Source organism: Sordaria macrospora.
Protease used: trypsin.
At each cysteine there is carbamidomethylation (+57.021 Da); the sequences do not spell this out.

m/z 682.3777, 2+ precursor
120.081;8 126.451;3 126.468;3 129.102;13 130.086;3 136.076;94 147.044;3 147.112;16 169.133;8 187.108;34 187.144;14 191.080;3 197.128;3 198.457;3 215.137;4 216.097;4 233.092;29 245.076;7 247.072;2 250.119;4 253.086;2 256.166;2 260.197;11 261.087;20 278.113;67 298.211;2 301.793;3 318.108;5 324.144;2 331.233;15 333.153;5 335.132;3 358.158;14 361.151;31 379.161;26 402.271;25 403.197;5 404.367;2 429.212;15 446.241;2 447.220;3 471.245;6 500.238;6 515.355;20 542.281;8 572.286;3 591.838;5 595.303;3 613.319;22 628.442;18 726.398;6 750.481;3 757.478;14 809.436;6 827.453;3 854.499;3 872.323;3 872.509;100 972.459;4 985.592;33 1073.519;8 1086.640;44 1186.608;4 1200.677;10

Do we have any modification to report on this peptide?
No, none to report.

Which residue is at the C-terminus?
Lysine, i.e. K.

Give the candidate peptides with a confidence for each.
YNTIDEIIAALK
Confidence: 0.99

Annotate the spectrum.
y1: 147.112
y2: 260.197
y3: 331.233
y4: 402.271
y5: 515.355
y6: 628.442
y7: 757.478
y8: 872.509
y9: 985.592
y10: 1086.640
y11: 1200.677
b2: 278.113
b3: 379.161
y1-H2O: 129.102
y1-NH3: 130.086
y8-H2O: 854.499
y11-H2O²⁺: 591.838
b2-NH3: 261.087
b3-H2O: 361.151
a2: 250.119
int(TI-CO): 187.144
int(TI-H2O): 197.128
int(TI): 215.137
int(NT): 216.097
int(DE): 245.076
int(IAA): 256.166
int(IIA): 298.211
int(IDE): 358.158
int(IDEI): 471.245
immonium Y: 136.076

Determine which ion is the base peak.
The peak at m/z 872.509 is y8: the last 8 residues (DEIIAALK), charge 1+.

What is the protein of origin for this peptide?
3-hydroxyisobutyryl-CoA hydrolase (SMACR_02624, A0A8S9A3M2), residues 311 to 322.